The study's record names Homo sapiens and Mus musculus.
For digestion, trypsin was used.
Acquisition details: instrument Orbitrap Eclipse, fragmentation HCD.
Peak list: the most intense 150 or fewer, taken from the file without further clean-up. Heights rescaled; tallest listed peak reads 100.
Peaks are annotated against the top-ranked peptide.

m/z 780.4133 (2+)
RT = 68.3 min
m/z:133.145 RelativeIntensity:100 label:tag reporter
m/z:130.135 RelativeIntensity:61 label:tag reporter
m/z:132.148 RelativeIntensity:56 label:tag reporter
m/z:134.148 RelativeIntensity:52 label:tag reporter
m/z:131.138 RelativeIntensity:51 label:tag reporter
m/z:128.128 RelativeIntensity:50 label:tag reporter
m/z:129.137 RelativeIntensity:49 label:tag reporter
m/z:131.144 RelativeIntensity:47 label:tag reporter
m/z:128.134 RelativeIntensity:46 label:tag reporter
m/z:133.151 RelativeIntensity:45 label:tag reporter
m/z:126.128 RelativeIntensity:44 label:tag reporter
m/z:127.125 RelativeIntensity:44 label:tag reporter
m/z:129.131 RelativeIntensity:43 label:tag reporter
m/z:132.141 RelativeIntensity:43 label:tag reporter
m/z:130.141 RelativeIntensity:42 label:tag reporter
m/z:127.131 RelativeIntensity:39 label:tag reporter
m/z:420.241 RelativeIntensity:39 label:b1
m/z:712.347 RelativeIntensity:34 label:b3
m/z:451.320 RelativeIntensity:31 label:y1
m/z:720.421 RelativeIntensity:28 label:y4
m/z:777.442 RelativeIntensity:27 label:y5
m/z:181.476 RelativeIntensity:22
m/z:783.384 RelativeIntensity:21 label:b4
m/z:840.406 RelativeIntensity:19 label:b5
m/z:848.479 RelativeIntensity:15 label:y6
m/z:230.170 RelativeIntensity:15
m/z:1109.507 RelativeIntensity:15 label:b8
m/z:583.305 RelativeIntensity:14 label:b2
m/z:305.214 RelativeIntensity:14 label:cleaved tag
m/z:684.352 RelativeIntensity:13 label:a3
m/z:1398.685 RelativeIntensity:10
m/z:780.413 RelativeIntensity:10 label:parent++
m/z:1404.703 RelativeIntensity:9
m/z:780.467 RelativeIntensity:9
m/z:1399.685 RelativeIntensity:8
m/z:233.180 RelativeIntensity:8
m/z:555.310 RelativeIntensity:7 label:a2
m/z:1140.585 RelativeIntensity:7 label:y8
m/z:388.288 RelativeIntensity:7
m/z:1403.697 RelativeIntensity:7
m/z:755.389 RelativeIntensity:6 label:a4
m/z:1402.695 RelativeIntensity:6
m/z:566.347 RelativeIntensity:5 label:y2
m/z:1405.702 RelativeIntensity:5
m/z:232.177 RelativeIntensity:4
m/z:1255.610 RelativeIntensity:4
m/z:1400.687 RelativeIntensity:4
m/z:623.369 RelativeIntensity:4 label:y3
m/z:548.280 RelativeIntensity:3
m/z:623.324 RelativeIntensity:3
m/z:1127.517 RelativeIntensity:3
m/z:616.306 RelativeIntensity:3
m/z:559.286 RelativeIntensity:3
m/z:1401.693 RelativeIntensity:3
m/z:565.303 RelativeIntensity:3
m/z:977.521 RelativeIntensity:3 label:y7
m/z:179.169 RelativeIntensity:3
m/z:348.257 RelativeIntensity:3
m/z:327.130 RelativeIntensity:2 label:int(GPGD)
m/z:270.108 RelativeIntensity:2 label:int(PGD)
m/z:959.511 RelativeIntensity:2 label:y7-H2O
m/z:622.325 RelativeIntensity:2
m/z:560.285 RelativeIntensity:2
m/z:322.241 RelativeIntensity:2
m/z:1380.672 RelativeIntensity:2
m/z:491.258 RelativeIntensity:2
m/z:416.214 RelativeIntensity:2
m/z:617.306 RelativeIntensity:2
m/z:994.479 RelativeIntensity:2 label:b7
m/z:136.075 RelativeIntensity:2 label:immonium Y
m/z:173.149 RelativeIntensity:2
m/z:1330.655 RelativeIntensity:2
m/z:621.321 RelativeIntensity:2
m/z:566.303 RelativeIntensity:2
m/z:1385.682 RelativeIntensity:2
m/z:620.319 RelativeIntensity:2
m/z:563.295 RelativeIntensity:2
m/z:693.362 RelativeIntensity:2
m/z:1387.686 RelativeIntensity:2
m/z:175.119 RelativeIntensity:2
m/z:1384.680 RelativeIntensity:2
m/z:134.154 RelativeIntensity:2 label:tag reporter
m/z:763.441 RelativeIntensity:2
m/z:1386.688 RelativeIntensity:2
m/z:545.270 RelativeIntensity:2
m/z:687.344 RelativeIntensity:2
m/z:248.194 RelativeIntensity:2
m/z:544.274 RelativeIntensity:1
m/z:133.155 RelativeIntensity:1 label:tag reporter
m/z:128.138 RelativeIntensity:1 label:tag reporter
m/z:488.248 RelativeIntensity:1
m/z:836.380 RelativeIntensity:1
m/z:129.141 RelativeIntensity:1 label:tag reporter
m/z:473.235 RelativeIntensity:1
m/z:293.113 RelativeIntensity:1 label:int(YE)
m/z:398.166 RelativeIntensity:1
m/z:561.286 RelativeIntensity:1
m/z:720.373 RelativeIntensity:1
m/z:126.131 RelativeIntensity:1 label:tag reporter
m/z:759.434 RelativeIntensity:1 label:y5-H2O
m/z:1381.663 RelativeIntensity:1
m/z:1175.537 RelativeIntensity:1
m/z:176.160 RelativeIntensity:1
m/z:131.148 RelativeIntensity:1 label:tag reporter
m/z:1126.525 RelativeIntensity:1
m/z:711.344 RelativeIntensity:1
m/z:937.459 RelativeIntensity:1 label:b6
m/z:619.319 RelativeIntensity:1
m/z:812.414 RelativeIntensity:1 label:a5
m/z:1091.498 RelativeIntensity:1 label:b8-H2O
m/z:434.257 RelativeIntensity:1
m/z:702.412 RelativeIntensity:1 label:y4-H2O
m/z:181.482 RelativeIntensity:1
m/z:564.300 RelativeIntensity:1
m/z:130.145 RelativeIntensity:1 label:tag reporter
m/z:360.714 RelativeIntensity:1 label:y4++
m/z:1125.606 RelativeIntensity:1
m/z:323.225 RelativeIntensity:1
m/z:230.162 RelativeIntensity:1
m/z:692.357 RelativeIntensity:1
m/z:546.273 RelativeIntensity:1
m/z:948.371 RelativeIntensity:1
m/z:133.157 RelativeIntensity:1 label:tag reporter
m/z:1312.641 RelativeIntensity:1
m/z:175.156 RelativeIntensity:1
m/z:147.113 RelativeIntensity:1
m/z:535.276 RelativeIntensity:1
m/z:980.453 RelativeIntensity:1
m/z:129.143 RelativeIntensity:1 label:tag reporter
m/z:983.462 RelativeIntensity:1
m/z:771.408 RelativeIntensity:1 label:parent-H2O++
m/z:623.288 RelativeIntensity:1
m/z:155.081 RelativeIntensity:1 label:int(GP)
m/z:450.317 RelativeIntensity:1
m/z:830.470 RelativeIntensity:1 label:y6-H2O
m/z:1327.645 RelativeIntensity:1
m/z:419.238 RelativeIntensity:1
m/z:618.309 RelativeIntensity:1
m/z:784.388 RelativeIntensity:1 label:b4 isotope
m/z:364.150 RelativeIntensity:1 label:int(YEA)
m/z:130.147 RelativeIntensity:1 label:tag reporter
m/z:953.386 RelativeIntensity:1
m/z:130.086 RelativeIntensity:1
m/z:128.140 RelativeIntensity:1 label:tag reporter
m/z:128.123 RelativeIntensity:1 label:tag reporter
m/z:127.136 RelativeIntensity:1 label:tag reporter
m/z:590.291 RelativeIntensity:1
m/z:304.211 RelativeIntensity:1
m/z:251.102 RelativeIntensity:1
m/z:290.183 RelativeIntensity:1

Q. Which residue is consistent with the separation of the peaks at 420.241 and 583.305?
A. The interval measures 163.064 and matches tyrosine (Y), residue mass 163.063.

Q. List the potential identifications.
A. [+304.2071]-DYEAGPGDK[+304.2071]
Assignment confidence: 99%

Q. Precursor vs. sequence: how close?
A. Using the theoretical m/z of 780.4135, one obtains an error of -0.2 ppm.

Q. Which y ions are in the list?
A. y1, y2, y3, y4, y5, y6, y7 and y8.

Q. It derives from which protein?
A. Cortactin-binding protein 2 (Cttnbp2, B9EJA2, Mus musculus), residues 90 to 98.

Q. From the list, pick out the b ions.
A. b1, b2, b3, b4, b5, b6, b7 and b8.